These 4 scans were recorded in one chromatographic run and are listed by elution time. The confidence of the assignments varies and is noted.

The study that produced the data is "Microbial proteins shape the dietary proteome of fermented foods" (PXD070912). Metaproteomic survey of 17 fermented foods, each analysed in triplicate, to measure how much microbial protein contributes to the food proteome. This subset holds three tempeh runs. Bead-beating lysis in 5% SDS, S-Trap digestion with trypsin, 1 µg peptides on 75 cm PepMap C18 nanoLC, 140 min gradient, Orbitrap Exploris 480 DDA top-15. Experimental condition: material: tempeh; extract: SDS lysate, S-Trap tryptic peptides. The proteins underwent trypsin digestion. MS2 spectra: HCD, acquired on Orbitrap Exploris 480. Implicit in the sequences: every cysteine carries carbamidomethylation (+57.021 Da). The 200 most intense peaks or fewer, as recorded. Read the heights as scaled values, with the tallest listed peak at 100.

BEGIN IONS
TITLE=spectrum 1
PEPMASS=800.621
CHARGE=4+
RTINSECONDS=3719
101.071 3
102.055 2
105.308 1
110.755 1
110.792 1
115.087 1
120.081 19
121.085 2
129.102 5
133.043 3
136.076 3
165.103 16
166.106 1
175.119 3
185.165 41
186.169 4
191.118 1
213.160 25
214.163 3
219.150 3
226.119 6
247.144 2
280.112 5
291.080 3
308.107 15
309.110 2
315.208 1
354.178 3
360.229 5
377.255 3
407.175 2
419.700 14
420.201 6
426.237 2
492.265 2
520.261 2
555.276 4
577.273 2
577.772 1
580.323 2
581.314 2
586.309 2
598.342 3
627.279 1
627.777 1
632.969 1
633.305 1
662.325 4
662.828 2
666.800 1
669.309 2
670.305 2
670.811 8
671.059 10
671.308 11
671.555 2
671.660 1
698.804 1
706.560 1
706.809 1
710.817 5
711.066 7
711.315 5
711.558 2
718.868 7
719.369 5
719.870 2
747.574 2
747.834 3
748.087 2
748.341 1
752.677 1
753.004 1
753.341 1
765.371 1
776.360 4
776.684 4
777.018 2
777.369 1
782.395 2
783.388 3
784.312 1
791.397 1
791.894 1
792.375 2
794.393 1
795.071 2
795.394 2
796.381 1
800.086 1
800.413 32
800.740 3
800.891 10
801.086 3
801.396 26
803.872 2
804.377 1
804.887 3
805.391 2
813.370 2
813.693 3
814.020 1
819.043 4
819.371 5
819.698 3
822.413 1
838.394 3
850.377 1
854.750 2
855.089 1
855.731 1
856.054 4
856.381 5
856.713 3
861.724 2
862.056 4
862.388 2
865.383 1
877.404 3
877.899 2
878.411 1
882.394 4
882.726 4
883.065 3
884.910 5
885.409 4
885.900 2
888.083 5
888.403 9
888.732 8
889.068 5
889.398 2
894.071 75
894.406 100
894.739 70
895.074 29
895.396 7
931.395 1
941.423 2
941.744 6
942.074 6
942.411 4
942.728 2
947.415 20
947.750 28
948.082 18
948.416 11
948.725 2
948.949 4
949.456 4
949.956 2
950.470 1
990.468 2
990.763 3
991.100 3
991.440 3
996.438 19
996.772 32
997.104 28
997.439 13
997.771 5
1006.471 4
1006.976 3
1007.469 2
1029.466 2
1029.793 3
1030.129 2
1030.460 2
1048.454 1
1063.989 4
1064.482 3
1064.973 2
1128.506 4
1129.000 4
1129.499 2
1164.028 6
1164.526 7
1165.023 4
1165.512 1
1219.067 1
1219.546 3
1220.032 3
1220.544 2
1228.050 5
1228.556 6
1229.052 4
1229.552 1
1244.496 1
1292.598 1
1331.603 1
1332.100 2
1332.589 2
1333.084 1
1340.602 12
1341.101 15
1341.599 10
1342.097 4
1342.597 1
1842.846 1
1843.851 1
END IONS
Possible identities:
* LVFCPQQAEDDKCGDIGISIDHDDGT[Dehydrated]RR: weak
* LVFCPQQAEDDKCGDIGISIDHDD[Dehydrated]GTRR: very weak
* LVFCPQQAEDDKCGDIGISIDHD[Dehydrated]DGTRR: very weak
The site of the modification is ambiguous.
Assigned peaks (best match): 101.071 -> immonium Q | 102.055 -> immonium E | 120.081 -> immonium F | 121.085 -> immonium F iso1 | 133.043 -> immonium C(cam) | 175.119 -> y1 | 185.165 -> a2 | 186.169 -> a2 iso1 | 213.160 -> b2 | 214.163 -> b2 iso1 | 219.150 -> internal-VF-CO | 226.119 -> internal-PQ | 247.144 -> internal-VF | 280.112 -> internal-FC-CO | 308.107 -> internal-FC | 309.110 -> internal-FC iso1 | 354.178 -> internal-PQQ | 360.229 -> b3 | 407.175 -> internal-VFC | 419.700 -> y7^2 | 420.201 -> y7^2 iso1 | 492.265 -> a4 | 520.261 -> b4 | 577.273 -> y10^2 | 577.772 -> y10^2 iso1 | 586.309 -> y5 | 632.969 -> y17^3 | 633.305 -> y17^3 iso1 | 662.325 -> y12^2 | 662.828 -> y12^2 iso1 | 671.308 -> y18^3 | 710.817 -> y25^4 | 711.066 -> y25^4 iso1 | 711.315 -> y25^4 iso2 | 718.868 -> y13^2 | 719.369 -> y13^2 iso1 | 719.870 -> y13^2 iso2 | 752.677 -> y20^3 | 776.360 -> y21^3 | 796.381 -> y15-NH3^2 | 804.887 -> y15^2 | 805.391 -> y15^2 iso1 | 819.043 -> y22^3 | 819.371 -> y22^3 iso1 | 819.698 -> y22^3 iso2 | 838.394 -> y7 | 861.724 -> y23^3 | 862.056 -> y23^3 iso1 | 862.388 -> y23^3 iso2 | 884.910 -> y16^2 | 885.409 -> y16^2 iso1 | 894.071 -> y24^3 | 894.406 -> y24^3 iso1 | 894.739 -> y24^3 iso2 | 895.074 -> y24^3 iso3 | 947.415 -> y25^3 | 947.750 -> y25^3 iso1 | 948.082 -> y25^3 iso2 | 948.416 -> y25^3 iso3 | 948.949 -> y17^2 | 949.456 -> y17^2 iso1 | 949.956 -> y17^2 iso2 | 996.438 -> y26^3 | 996.772 -> y26^3 iso1 | 997.104 -> y26^3 iso2 | 997.439 -> y26^3 iso3 | 1006.471 -> y18^2 | 1006.976 -> y18^2 iso1 | 1007.469 -> y18^2 iso2 | 1029.466 -> y27^3 | 1029.793 -> y27^3 iso1 | 1030.129 -> y27^3 iso2 | 1030.460 -> y27^3 iso3 | 1063.989 -> y19^2 | 1064.482 -> y19^2 iso1 | 1128.506 -> y20^2 | 1129.000 -> y20^2 iso1 | 1129.499 -> y20^2 iso2 | 1164.028 -> y21^2 | 1164.526 -> y21^2 iso1 | 1165.023 -> y21^2 iso2 | 1219.546 -> y22-NH3^2 | 1228.050 -> y22^2 | 1228.556 -> y22^2 iso1 | 1229.052 -> y22^2 iso2 | 1229.552 -> y22^2 iso3 | 1331.603 -> y24-H2O^2 | 1332.100 -> y24-NH3^2 | 1340.602 -> y24^2 | 1341.101 -> y24^2 iso1 | 1341.599 -> y24^2 iso2 | 1342.097 -> y24^2 iso3

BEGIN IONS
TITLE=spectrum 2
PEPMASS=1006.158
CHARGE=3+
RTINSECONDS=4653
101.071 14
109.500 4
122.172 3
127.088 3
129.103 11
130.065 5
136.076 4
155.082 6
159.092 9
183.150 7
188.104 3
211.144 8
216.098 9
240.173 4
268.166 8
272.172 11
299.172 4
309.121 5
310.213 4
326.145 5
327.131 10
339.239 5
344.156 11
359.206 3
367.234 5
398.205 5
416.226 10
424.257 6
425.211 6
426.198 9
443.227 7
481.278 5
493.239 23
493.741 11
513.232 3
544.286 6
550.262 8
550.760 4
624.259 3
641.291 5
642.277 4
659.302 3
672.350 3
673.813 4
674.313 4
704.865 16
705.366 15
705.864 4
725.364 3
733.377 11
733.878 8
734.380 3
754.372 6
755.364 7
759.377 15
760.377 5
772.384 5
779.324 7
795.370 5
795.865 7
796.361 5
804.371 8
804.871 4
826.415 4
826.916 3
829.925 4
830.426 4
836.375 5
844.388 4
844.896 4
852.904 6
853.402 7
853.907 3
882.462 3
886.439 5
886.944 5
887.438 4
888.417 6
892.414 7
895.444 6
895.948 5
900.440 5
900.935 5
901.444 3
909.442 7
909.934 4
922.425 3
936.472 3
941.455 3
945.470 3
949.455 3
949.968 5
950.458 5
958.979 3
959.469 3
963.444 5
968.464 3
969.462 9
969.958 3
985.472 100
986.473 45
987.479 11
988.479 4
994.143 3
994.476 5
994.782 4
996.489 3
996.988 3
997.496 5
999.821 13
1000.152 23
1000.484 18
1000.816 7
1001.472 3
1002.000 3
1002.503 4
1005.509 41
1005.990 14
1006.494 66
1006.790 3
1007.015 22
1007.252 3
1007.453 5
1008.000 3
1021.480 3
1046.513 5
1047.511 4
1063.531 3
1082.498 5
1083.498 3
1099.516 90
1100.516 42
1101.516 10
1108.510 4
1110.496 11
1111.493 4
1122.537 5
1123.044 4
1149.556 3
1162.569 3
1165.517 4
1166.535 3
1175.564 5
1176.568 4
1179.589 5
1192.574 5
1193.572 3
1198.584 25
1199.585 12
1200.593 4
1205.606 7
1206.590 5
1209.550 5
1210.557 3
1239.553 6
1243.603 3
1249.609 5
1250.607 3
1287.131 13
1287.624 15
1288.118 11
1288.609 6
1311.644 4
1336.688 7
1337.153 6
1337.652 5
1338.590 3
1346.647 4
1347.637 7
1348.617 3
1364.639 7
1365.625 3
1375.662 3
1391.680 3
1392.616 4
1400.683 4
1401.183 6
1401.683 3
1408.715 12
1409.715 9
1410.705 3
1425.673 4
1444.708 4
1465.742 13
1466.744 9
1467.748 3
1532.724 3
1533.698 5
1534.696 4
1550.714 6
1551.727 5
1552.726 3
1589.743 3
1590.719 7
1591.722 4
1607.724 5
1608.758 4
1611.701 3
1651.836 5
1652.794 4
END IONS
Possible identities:
* QSQVSELKYEGN[Deamidated]WGPLVNPESQQGSPR isolated at M+1: strong
Assigned peaks: 101.071 -> a1 | 127.088 -> internal-GP-CO | 136.076 -> immonium Y | 155.082 -> internal-GP | 159.092 -> immonium W | 183.150 -> internal-PL-CO | 188.104 -> a2 | 211.144 -> internal-PL | 216.098 -> b2 | 268.166 -> internal-GPL | 272.172 -> y2 | 310.213 -> internal-PLV | 326.145 -> b3-H2O | 327.131 -> b3-NH3 | 344.156 -> b3 | 359.206 -> y3 | 367.234 -> internal-GPLV | 416.226 -> y4 | 424.257 -> internal-PLVN | 425.211 -> b4-H2O | 426.198 -> b4-NH3 | 443.227 -> b4 | 493.239 -> y9^2 | 493.741 -> y9^2 iso1 | 513.232 -> b5-NH3 | 544.286 -> y5 | 550.262 -> y10^2 | 550.760 -> y10^2 iso1 | 641.291 -> b6-H2O | 642.277 -> b6-NH3 | 659.302 -> b6 | 672.350 -> y6 | 673.813 -> b12-H2O^2 | 674.313 -> b12-NH3^2 | 704.865 -> y13^2 | 705.366 -> y13^2 iso1 | 705.864 -> y13^2 iso2 | 733.377 -> y14^2 | 733.878 -> y14^2 iso1 | 734.380 -> y14^2 iso2 | 754.372 -> b7-H2O | 755.364 -> b7-NH3 | 759.377 -> y7 | 760.377 -> y7 iso1 | 772.384 -> b7 | 795.370 -> b14-H2O^2 | 795.865 -> b14-NH3^2 | 796.361 -> b14-NH3^2 iso1 | 804.371 -> b14^2 | 804.871 -> b14^2 iso1 | 826.415 -> y15^2 | 826.916 -> y15^2 iso1 | 844.388 -> b15-NH3^2 | 844.896 -> b15-NH3^2 iso1 | 852.904 -> b15^2 | 853.402 -> b15^2 iso1 | 853.907 -> b15^2 iso2 | 882.462 -> b8-H2O | 888.417 -> y8 | 900.440 -> b16-H2O^2 | 900.935 -> b16-H2O^2 iso1 | 901.444 -> b16-H2O^2 iso2 | 909.442 -> b16^2 | 949.968 -> b17-H2O^2 | 958.979 -> b17^2 | 985.472 -> y9 | 986.473 -> y9 iso1 | 987.479 -> y9 iso2 | 988.479 -> y9 iso3 | 999.821 -> precursor-H2O^3 | 1000.152 -> precursor-H2O^3 iso1 | 1000.484 -> precursor-H2O^3 iso2 | 1000.816 -> precursor-H2O^3 iso3 | 1046.513 -> b9-NH3 | 1047.511 -> b9-NH3 iso1 | 1082.498 -> y10-NH3 | 1083.498 -> y10-NH3 iso1 | 1099.516 -> y10 | 1100.516 -> y10 iso1 | 1101.516 -> y10 iso2 | 1122.537 -> y20^2 | 1123.044 -> y20^2 iso1 | 1175.564 -> b10-NH3 | 1176.568 -> b10-NH3 iso1 | 1198.584 -> y11 | 1199.585 -> y11 iso1 | 1200.593 -> y11 iso2 | 1243.603 -> y22^2 | 1249.609 -> b11 | 1250.607 -> b11 iso1 | 1287.131 -> y23^2 | 1287.624 -> y23^2 iso1 | 1288.118 -> y23^2 iso2 | 1288.609 -> y23^2 iso3 | 1364.639 -> b12 | 1400.683 -> y25^2 | 1401.183 -> y25^2 iso1 | 1401.683 -> y25^2 iso2 | 1408.715 -> y13 | 1409.715 -> y13 iso1 | 1465.742 -> y14 | 1466.744 -> y14 iso1 | 1467.748 -> y14 iso2 | 1533.698 -> b13-NH3 | 1534.696 -> b13-NH3 iso1 | 1550.714 -> b13 | 1551.727 -> b13 iso1 | 1552.726 -> b13 iso2 | 1590.719 -> b14-NH3 | 1591.722 -> b14-NH3 iso1 | 1607.724 -> b14 | 1651.836 -> y15

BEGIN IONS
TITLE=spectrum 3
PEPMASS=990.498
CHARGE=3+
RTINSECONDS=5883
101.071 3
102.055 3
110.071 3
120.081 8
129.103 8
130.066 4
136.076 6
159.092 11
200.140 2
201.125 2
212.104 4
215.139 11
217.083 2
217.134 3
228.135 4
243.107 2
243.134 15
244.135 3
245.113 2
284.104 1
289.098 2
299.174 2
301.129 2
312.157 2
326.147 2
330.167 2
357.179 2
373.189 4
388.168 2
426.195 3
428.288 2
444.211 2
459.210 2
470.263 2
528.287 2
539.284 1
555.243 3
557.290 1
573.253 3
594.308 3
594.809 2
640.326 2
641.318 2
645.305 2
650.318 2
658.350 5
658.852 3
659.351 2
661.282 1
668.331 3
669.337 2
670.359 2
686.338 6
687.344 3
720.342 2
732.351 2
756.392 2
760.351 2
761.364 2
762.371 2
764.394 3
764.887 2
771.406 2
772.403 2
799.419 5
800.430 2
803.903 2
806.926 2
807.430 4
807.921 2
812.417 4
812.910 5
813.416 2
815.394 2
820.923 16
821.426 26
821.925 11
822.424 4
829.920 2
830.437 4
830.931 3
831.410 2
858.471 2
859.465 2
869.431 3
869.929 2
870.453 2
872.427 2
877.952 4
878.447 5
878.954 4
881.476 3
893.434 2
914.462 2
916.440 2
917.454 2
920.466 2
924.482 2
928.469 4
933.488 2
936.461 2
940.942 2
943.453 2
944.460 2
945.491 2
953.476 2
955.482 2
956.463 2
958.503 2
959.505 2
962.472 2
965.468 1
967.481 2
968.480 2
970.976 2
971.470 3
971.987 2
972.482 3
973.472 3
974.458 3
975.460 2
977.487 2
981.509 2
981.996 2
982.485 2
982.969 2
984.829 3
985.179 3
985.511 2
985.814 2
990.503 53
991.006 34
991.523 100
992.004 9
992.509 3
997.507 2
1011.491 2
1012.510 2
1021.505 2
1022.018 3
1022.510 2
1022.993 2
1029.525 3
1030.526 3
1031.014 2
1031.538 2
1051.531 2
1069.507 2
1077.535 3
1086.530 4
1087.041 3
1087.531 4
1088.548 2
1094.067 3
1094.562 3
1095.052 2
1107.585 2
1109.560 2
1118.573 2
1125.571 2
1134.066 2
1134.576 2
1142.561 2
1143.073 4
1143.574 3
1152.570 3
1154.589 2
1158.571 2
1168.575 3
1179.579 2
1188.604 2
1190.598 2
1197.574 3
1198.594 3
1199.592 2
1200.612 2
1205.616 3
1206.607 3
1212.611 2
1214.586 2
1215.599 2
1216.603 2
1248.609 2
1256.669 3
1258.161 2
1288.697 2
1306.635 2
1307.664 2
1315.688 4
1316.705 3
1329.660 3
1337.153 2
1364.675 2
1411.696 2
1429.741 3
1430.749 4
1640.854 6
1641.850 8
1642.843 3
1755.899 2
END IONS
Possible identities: unassigned

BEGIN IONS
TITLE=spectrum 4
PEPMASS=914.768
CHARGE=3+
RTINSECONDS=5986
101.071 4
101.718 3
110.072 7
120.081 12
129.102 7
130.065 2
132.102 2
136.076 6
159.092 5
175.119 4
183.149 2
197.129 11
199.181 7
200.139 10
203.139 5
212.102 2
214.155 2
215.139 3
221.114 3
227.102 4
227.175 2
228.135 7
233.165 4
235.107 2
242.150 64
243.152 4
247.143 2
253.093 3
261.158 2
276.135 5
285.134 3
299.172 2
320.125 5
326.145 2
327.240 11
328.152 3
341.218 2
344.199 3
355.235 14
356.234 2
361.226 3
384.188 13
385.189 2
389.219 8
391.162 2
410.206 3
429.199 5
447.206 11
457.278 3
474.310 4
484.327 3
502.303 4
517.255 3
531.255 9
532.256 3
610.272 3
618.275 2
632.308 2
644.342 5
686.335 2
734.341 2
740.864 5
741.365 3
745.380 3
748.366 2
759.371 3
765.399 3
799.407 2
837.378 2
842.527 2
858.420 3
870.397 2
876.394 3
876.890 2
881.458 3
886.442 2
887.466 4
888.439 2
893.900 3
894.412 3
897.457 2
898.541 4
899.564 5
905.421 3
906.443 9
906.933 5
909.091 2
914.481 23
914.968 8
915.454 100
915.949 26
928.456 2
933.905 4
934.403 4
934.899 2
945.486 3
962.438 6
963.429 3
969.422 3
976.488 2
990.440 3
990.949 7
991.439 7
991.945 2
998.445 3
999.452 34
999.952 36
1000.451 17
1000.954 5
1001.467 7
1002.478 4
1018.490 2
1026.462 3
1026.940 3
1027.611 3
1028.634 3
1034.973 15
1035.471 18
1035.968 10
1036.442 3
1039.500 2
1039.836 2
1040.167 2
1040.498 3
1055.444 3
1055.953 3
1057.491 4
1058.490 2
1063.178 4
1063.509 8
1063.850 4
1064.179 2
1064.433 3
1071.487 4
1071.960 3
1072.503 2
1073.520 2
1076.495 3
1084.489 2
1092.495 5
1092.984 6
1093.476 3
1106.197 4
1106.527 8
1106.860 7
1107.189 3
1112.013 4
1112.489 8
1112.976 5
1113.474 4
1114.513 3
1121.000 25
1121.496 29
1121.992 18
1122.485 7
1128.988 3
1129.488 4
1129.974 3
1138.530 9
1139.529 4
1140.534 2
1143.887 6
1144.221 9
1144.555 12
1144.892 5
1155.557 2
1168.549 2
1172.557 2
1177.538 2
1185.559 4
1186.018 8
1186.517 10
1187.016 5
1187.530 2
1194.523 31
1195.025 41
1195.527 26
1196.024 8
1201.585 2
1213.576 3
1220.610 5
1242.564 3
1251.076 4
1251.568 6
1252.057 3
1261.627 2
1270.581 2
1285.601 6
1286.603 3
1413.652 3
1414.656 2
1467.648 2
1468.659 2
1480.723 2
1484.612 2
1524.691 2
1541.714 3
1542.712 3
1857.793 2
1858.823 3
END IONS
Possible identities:
* GALIFGDAPNNMQQFHNQDIFHDL: very strong
Assigned peaks: 101.071 -> a2 | 110.072 -> immonium H | 120.081 -> immonium F | 132.102 -> y1 | 199.181 -> internal-LI-CO | 212.102 -> internal-PN | 214.155 -> a3 | 227.175 -> internal-LI | 233.165 -> internal-IF-CO | 242.150 -> b3 | 243.152 -> b3 iso1 | 253.093 -> internal-HD | 261.158 -> internal-IF | 276.135 -> internal-QF | 285.134 -> internal-FH | 320.125 -> internal-FGD | 326.145 -> internal-PNN | 327.240 -> a4 | 355.235 -> b4 | 384.188 -> y3 | 385.189 -> y3 iso1 | 391.162 -> internal-FGDA | 474.310 -> a5 | 502.303 -> b5 | 531.255 -> y4 | 532.256 -> y4 iso1 | 644.342 -> y5 | 745.380 -> b8 | 759.371 -> y6 | 870.397 -> y7-NH3 | 893.900 -> y14^2 | 909.091 -> precursor-NH3^3 | 990.440 -> y16-H2O^2 | 990.949 -> y16-NH3^2 | 999.452 -> y16^2 | 999.952 -> y16^2 iso1 | 1000.451 -> y16^2 iso2 | 1000.954 -> y16^2 iso3 | 1026.462 -> y17-NH3^2 | 1034.973 -> y17^2 | 1035.471 -> y17^2 iso1 | 1035.968 -> y17^2 iso2 | 1092.495 -> y18^2 | 1112.489 -> y19-NH3^2 | 1121.000 -> y19^2 | 1121.496 -> y19^2 iso1 | 1121.992 -> y19^2 iso2 | 1122.485 -> y19^2 iso3 | 1138.530 -> y9 | 1139.529 -> y9 iso1 | 1140.534 -> y9 iso2 | 1186.018 -> y20-NH3^2 | 1186.517 -> y20-NH3^2 iso1 | 1187.016 -> y20-NH3^2 iso2 | 1194.523 -> y20^2 | 1195.025 -> y20^2 iso1 | 1195.527 -> y20^2 iso2 | 1196.024 -> y20^2 iso3 | 1201.585 -> b12 | 1242.564 -> y21-NH3^2 | 1251.076 -> y21^2 | 1251.568 -> y21^2 iso1 | 1285.601 -> y10 | 1286.603 -> y10 iso1 | 1413.652 -> y11 | 1414.656 -> y11 iso1 | 1524.691 -> y12-NH3 | 1541.714 -> y12 | 1542.712 -> y12 iso1